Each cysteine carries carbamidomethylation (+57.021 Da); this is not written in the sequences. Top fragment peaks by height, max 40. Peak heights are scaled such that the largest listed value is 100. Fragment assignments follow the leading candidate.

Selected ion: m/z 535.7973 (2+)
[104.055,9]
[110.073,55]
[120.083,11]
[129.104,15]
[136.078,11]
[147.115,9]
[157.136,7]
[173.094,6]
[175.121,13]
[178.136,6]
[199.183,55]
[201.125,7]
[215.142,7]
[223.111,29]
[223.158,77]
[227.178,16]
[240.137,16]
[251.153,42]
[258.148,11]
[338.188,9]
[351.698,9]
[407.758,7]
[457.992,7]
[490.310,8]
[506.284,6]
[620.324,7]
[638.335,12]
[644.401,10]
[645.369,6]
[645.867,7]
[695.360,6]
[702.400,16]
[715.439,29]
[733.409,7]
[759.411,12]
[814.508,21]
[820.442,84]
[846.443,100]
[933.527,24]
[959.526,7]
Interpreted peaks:
y7+: 820.442
a2+: 223.158
immonium H: 110.073
b2+: 251.153
y8+: 933.527
y1+: 175.121
immonium F: 120.083
b3+: 338.188
int. IS: 201.125
y6+: 733.409
y5+: 620.324
y4+: 506.284
Call: HISINPSFR (confidence 99%)
Molecular formula: C48H75N15O13
Error: +12.3 ppm
Matched intensity: 43%
Protein: GNAT family N-acetyltransferase (RAK27_17445, A0AAW9JXU0)
Residues whose order the peaks leave open: P6-F8

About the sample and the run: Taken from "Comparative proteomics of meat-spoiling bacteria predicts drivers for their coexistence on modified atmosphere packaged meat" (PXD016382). Sample conditions: material: bacterial cells; medium: meat simulation medium; time: exponential growth phase. Digestion was done with trypsin. Instrument: Q Exactive HF-X, HCD.